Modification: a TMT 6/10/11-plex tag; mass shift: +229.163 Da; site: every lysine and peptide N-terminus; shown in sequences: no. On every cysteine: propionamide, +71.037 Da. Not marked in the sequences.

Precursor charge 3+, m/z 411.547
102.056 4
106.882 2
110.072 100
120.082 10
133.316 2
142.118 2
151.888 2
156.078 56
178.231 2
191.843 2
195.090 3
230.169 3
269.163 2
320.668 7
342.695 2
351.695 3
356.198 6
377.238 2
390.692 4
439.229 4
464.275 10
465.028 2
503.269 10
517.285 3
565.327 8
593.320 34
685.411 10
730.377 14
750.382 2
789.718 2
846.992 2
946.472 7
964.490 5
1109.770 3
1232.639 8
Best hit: FSEHFSIH
Estimated probability: 0.99
Elemental formula: C55[13C]4H82N13[15N]O15; Share of listed intensity explained: 85%; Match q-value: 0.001; From protein: Myelin-associated oligodendrocyte basic protein (Mobp, Q9D2P8); Residues: 18-25; Specificity: one end was not made by the enzyme; Residues whose order the peaks leave open: none
Peaks accounted for: 102.056 immonium E, 110.072 immonium H, 120.082 immonium F, 156.078 y1, 269.163 y2, 320.668 y5++, 356.198 y3, 377.238 b1, 439.229 b5++, 464.275 b2, 503.269 y4, 565.327 a3, 593.320 b3, 730.377 b4, 946.472 b6-H2O, 964.490 b6, 1232.639 p

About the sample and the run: Sampled organism(s): Mus musculus. The study asks how loss of fatty acid 2-hydroxylase (FA2H), the cause of spastic paraplegia 35, changes the protein make-up of central nervous system myelin. Brain myelin from wild-type and FA2H knockout mice aged 6, 13 and 17 months was compared by TMT-labelled quantitative proteomics. Conditions of this sample: material: brain myelin; mixed conditions: wild type and FA2H knockout at 6, 13 and 17 months. The proteins underwent trypsin digestion. MS instrument: LTQ Orbitrap Velos. The peak lists were processed by MaxQuant, which moves fragments of known charge to their 1+ m/z.